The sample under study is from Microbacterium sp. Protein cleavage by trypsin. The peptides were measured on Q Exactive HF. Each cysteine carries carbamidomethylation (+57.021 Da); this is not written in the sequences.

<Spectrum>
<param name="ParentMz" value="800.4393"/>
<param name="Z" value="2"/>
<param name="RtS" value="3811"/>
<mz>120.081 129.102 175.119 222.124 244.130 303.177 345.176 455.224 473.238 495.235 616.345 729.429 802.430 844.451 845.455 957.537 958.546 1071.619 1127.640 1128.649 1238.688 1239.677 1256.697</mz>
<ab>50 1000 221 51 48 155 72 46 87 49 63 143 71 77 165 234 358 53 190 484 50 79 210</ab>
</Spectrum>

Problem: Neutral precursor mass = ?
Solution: The expression (m/z − 1.00728) × 2 evaluates to 1598.864 Da.

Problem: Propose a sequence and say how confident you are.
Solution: TDKQGIIDIALEGAR
Match probability: 99%

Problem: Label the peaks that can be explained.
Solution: 175.119 = y1, 303.177 = y3, 616.345 = y6, 729.429 = y7, 844.451 = y8, 957.537 = y9, 1127.640 = y11, 345.176 = b3, 473.238 = b4, 1238.688 = y12-NH3, 455.224 = b4-H2O

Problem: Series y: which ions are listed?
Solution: y1, y3, y6, y7, y8, y9 and y11.

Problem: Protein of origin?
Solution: 2-isopropylmalate synthase (leuA, A0AAJ5VDW3, Microbacterium maritypicum), residues 151 to 165.

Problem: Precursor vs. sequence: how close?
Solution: m/z calculated: 800.4387. Resulting error: +0.8 ppm.